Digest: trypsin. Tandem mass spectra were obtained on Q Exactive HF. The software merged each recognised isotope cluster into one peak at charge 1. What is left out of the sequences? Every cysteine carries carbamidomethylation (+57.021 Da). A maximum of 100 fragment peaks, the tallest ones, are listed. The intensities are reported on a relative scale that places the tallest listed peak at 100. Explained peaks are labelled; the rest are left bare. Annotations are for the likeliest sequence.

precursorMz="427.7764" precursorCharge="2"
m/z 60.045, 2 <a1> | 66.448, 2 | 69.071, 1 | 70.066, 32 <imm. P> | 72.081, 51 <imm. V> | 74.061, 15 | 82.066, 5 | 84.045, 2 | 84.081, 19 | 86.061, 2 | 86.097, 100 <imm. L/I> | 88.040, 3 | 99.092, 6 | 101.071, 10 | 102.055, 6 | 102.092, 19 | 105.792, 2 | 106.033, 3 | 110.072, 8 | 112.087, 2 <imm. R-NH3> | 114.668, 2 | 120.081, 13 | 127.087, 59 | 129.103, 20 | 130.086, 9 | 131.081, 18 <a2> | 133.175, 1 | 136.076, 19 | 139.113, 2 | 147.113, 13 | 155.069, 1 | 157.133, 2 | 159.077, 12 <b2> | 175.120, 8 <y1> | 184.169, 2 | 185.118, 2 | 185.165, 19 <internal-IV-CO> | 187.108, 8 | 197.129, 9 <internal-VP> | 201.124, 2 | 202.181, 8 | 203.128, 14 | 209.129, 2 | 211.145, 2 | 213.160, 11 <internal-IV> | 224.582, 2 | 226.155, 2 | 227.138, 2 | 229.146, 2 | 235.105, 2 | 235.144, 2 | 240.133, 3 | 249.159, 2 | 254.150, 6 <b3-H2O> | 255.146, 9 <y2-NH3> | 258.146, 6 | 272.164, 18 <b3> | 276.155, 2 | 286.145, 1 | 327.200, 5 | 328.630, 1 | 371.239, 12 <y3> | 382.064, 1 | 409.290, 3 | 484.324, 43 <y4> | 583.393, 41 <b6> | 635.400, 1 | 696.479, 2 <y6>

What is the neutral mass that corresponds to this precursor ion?
Mass (neutral) 853.538 Da, computed as (m/z − 1.00728) × 2.

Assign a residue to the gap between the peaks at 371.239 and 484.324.
The peaks are 113.085 apart, matching leucine or isoleucine (L/I) with residue mass 113.084.

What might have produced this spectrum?
SAIVLVPR (confidence 99%)

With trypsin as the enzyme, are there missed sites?
Missed sites: 0.

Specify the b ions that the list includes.
b2, b3 and b6.

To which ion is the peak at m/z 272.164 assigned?
For m/z 272.164, the assignment is b3: the first 3 residues (SAI), charge 1+.